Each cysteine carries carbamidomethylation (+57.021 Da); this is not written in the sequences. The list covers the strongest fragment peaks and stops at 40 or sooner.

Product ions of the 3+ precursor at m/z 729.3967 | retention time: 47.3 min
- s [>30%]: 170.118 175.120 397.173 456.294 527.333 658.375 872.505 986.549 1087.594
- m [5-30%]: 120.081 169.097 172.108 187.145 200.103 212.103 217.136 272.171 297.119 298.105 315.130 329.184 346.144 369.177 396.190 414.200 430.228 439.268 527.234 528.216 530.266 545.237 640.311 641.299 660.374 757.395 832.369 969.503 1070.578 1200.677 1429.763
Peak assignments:
y1	175.120
y4	456.294
y5	527.333
y6	658.375
y7	872.505
y8	986.549
y9	1087.594
y10	1200.677
b2	200.103
b3	315.130
b4	414.200
b5	545.237
b7	757.395
y4-NH3	439.268
y9-NH3	1070.578
b3-H2O	297.119
b3-NH3	298.105
b4-H2O	396.190
b4-NH3	397.173
b5-H2O	527.234
b5-NH3	528.216
b6-H2O	640.311
b6-NH3	641.299
a2	172.108
AP internal	169.097
NK[+86.0368] internal	329.184
DVM internal	346.144
TNK[+86.0368] internal	430.228
Call: QADVMIVAGTLTNK[+86.0368]MAPALR
Assignment confidence: good, 90%
Formula: C94H164N26O29S2; Calculated mass: 2185.1599 Da; Error: +3.8 ppm; Matched intensity: 80%; Backbone bonds with an ion: 13 of 19; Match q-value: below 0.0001; Neutral mass: 2185.168 Da; Stretches of unproven order: Q1-A2, I6-V7, A8-T10, P17-L19

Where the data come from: The sample was obtained from Mus musculus. Peptides were generated by digestion with trypsin. Note that the data were acquired on Q Exactive Plus with HCD fragmentation.